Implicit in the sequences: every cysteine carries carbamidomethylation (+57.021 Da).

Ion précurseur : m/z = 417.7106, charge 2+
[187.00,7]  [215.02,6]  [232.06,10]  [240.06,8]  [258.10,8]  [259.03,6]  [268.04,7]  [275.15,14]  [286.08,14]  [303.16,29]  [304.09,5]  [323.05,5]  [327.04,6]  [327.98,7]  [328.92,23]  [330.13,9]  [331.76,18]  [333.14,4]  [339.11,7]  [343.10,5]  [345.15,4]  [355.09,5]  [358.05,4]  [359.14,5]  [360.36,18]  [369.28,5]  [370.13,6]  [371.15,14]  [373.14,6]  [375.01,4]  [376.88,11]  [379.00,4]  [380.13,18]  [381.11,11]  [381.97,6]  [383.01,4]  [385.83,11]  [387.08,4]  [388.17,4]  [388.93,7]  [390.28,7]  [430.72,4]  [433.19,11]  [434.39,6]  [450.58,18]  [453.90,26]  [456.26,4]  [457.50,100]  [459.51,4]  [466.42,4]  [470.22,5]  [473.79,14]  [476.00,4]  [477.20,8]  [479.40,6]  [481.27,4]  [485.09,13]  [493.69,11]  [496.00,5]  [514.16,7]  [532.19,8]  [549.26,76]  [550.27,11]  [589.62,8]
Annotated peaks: y2 +RG = 232.06, y3 +A = 303.16, y5 +M[+15.9949]V = 549.26, y5^2 = 275.15, y6^2 +I = 331.76, y7^2 +G = 360.36, b3 +DGI = 286.08, b4 +M[+15.9949] = 433.19, b3-H2O = 268.04, a3 = 258.10, y5 isotope = 550.27
Call: DGIM[+15.9949]VARG 0.99
Precursor error: +0.1 ppm
Intensity explained: 30%
Cleavages seen: 6 of 7
Source protein: Pyruvate kinase (pyk1, Q10208)
Taxon: Schizosaccharomyces pombe
Observed mass: 833.407 Da

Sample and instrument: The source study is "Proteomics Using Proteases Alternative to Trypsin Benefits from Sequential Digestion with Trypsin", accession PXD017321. Source species: Schizosaccharomyces pombe OY26. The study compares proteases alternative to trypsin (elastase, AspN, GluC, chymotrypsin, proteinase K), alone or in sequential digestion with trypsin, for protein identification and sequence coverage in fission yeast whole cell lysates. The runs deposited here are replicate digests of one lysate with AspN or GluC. Conditions of this sample: strain: oy26; material: whole cell lysate; extract: in-gel digest with AspN. The digest was prepared with Asp-N. Acquisition details: instrument LTQ Orbitrap Elite, fragmentation CID. Expect fragment mass errors of up to 0.5 m/z.